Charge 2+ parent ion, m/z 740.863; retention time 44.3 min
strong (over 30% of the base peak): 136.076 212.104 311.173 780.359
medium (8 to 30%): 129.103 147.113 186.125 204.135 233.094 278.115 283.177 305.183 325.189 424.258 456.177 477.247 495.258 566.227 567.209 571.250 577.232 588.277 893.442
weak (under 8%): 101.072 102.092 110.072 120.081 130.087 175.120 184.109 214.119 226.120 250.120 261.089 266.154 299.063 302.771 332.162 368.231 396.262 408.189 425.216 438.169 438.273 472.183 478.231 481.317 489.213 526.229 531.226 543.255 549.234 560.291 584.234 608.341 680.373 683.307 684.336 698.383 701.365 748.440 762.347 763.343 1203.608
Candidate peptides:
1. YNPNVLPVQC(+47.98)TGK: high, 90%
PTMs: trioxidation on C10
Molecular formula: C63H101N17O22S
Theoretical neutral mass: 1479.7028 Da
Bond coverage: 10 of 12
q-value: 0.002
Measured neutral mass: 1479.711 Da
Order not shown by the fragments: Y1-N2, P3-N4
Matched peaks:
101.07	imm. Q
129.10	y1-H2O
130.09	y1-NH3
136.08	imm. Y
147.11	y1
184.11	int(NP-CO)
186.13	y2-H2O
204.14	y2
212.10	int(NP)
214.12	int(NV)
250.12	a2
261.09	b2-NH3
278.12	b2
305.18	y3
311.17	int(PNV)
325.19	int(PVQ)
424.26	int(PNVL)
425.22	int(NPNV)
438.17	y4-H2O
438.27	int(LPVQ)
456.18	y4
472.18	b4-NH3
489.21	b4
566.23	y5-H2O
567.21	y5-NH3
571.25	b5-NH3
577.23	int(PVQC(+47.98)T)
584.23	y5
588.28	b5
683.31	y6
684.34	b6-NH3
701.37	b6
762.35	y7-H2O
780.36	y7
893.44	y8
1203.61	y11

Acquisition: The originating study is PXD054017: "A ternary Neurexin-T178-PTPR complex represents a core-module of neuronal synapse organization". The study covers Mus musculus and Rattus norvegicus. The digesting enzyme was trypsin. Note that fragmentation was by HCD.